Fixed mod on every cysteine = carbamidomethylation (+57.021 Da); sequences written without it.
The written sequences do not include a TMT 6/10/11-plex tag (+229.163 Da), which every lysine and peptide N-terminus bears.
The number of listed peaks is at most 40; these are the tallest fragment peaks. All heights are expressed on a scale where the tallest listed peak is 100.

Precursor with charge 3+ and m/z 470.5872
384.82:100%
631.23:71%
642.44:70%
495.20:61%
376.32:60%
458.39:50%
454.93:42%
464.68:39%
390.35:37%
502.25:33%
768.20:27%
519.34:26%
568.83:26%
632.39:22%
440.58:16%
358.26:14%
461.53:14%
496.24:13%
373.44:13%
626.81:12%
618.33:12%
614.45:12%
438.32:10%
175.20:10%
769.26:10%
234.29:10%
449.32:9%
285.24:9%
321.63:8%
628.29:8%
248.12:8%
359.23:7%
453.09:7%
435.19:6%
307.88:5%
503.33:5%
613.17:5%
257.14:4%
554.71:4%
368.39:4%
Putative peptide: QHFHEEVVR, 0.99
Modifications: only the fixed ones; Matched intensity: 80%; Source protein: Uncharacterized protein (PAPYR_10120, A0ABQ8UCE1); Order not shown by the fragments: none
Ions assigned:
y1 175.20
b2^2 248.12
b3^2 321.63
b1 358.26
y3 373.44
y6^2 384.82
b4^2 390.35
y7-H2O^2 449.32
b5^2 454.93
y7^2 458.39
parent-H2O^3 464.68
b2 495.20
b2 iso1 496.24
y4 502.25
y4 iso1 503.33
b6^2 519.34
b7^2 568.83
a3 614.45
b8^2 618.33
y5 631.23
y5 iso1 632.39
b3 642.44
y6 768.20
y6 iso1 769.26

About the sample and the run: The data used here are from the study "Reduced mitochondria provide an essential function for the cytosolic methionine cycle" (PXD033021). organism=Paratrimastix pyriformis. The sample: material: cells; tmt channels: differential centrifugation subcellular fractions (LOPIT). Peptides were generated by digestion with trypsin. The instrument was Orbitrap Fusion, and the fragmentation method was CID. Fragment m/z values are accurate only to about 0.5.